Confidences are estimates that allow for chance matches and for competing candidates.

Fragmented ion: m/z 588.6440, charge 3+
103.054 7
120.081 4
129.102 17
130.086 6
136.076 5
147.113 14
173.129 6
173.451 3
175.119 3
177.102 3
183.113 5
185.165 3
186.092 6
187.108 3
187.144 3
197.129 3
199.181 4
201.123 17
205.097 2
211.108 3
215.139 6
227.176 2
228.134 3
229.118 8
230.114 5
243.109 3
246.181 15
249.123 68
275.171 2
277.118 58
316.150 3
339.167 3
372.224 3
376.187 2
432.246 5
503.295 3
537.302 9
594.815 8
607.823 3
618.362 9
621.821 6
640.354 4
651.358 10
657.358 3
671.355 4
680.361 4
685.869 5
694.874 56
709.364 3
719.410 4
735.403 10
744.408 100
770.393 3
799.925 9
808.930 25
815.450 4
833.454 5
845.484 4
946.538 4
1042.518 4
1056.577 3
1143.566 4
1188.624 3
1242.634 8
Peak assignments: 147.113: y1 | 246.181: y2 | 432.246: y4 | 845.484: y7 | 537.302: y9(2+) | 1188.624: y10 | 594.815: y10(2+) | 651.358: y11(2+) | 694.874: y12(2+) | 744.408: y13(2+) | 808.930: y14(2+) | 277.118: b2 | 376.187: b3 | 129.102: y1-H2O | 130.086: y1-NH3 | 1056.577: y9-NH3 | 685.869: y12-H2O(2+) | 735.403: y13-H2O(2+) | 799.925: y14-H2O(2+) | 249.123: a2 | 173.129: int. SI-CO | 183.113: int. SI-H2O | 187.108: int. VS | 201.123: int. SI | 211.108: int. EV-H2O | 229.118: int. EV | 316.150: int. EVS | 120.081: Imm-F
Peptide matches:
1. FEVSIDLDREKGEVK	0.99
Formula: C77H126N20O27; Calculated monoisotopic mass: 1762.9101 Da; Mass error: +0.0 ppm; Share of listed intensity explained: 77%; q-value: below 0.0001; Precursor neutral mass: 1762.910 Da; Stretches of unproven order: L7-D8, R9-K11, G12-E13

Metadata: The study covers Sulfurospirillum multivorans and Sulfurospirillum cavolei NBRC 109482. Sample details: material: cells; extract: crude extract, short SDS gel cleanup. The proteins underwent trypsin digestion. The instrument was Orbitrap Fusion, and the fragmentation method was HCD.